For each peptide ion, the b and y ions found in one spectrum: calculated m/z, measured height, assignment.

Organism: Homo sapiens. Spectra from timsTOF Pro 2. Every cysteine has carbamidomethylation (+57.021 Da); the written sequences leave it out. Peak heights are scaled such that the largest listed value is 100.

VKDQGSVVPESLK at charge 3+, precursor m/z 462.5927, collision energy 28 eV
287.166   45 y5^2
347.229   19 y3
476.271   15 y4
573.324   100 y5
615.310   27 b6
672.393   40 y6
714.378   75 b7
771.461   35 y7
813.446   34 b8

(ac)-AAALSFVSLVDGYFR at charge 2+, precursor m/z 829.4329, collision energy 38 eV
256.129   100 b3
702.382   97 b7
756.367   67 y6
902.498   38 b9
1001.567   51 b10
1402.737   47 y12

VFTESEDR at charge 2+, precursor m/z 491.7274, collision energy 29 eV
247.144   8 b2
290.146   8 y2
348.192   9 b3
419.188   7 y3
506.221   19 y4
635.263   13 y5
736.311   100 y6
808.336   5 b7
883.379   27 y7

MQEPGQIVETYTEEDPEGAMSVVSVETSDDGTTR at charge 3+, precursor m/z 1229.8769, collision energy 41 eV
377.214   39 y3
434.236   51 y4
664.290   52 y6
751.322   57 y7
784.366   29 b7
852.369   100 y8
883.434   53 b8
969.441   54 y19^2
981.412   36 y9
1012.477   47 b9
1026.955   51 y20^2
1080.480   59 y10
1113.525   23 b10
1167.512   45 y11
1206.521   39 y23^2
1266.581   36 y12
1276.588   30 b11
1452.681   8 y14
1506.678   8 b13
1635.721   19 b14

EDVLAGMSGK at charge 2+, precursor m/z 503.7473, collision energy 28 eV
204.134   12 y2
245.077   43 b2
291.166   32 y3
344.145   30 b3
422.207   16 y4
457.229   14 b4
479.228   66 y5
550.265   93 y6
663.349   100 y7
762.418   35 y8
877.445   27 y9

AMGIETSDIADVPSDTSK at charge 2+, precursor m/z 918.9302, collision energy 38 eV
260.106   37 b3
335.193   36 y3
373.190   32 b4
502.233   26 b5
603.281   34 b6
634.304   40 y6
690.313   26 b7
733.373   30 y7
805.340   30 b8
848.400   26 y8
918.424   35 b9
919.437   100 y9
989.461   31 b10
1032.521   56 y10
1104.488   15 b11
1147.548   26 y11
1203.556   30 b12
1234.580   30 y12
1335.627   15 y13
1464.670   22 y14

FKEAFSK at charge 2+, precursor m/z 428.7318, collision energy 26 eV
234.145   7 y2
276.171   7 b2
381.213   30 y3
405.213   15 b3
452.250   28 y4
476.250   9 b4
581.293   100 y5
623.319   9 b5
709.388   62 y6
710.351   15 b6

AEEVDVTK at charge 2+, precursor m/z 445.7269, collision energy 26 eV
248.160   8 y2
330.130   6 b3
347.229   6 y3
429.198   1 b4
462.256   31 y4
544.225   6 b5
561.324   35 y5
643.293   7 b6
690.367   100 y6
819.409   32 y7

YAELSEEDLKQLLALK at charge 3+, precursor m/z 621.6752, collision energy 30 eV
235.108   47 b2
260.197   8 y2
331.234   25 y3
364.150   30 b3
444.318   23 y4
463.823   21 y8^2
477.234   15 b4
521.337   15 y9^2
557.402   14 y5
564.266   10 b5
585.858   19 y10^2
650.380   36 y11^2
685.461   16 y6
693.896   100 y12^2
750.438   32 y13^2
802.414   10 b14^2
813.556   12 y7
814.959   61 y14^2
850.477   38 y15^2
926.640   8 y8
937.379   8 b8
1041.667   6 y9
1170.709   8 y10
1178.558   15 b10
1299.752   12 y11
1306.616   12 b11
1386.784   13 y12

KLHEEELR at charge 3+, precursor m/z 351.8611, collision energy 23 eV
242.186   35 b2
288.203   80 y2
379.245   62 b3
406.698   62 y6^2
417.246   14 y3
463.241   43 y7^2
508.288   39 b4
546.288   46 y4
675.331   100 y5
812.390   35 y6